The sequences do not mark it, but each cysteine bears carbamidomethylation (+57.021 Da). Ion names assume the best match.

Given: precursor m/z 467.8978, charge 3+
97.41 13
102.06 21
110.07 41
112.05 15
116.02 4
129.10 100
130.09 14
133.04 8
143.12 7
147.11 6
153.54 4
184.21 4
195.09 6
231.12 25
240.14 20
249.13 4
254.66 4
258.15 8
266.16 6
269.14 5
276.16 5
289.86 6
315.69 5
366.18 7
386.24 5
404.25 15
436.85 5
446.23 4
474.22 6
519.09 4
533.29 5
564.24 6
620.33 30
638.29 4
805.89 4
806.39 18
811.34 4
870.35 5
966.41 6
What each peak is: 102.06 is Imm-E; 110.07 is Imm-H; 129.10 is y1-H2O; 130.09 is y1-NH3; 133.04 is Imm-C(cam); 147.11 is y1; 249.13 is b2-NH3; 258.15 is y2-H2O; 266.16 is b2; 276.16 is y2; 366.18 is y6-H2O^2; 386.24 is y3-H2O; 404.25 is y3; 474.22 is ESEK internal; 533.29 is y4; 620.33 is y5; 806.39 is y7; 966.41 is y8
Possible peptides:
1. KHGLCGESEKEK	99%
Modified residues: only the fixed ones
Calculated monoisotopic mass: 1400.6718 Da
Bonds covered: 8 of 11
Neutral mass: 1400.672 Da
Residues the ladder does not order: K1-H2, G3-L4, G6-E7

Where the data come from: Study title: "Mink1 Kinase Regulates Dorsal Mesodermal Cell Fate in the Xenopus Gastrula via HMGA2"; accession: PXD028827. organism=Xenopus tropicalis. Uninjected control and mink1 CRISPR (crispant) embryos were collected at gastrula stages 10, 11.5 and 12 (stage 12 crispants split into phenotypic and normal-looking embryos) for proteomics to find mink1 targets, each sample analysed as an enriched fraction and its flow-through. Sample conditions: material: whole embryo lysate, soluble fraction; genotype: mink1 crispant; treatment: Cas9 with mink1 sgRNA injection; time: stage 12. Run on LTQ Orbitrap Elite.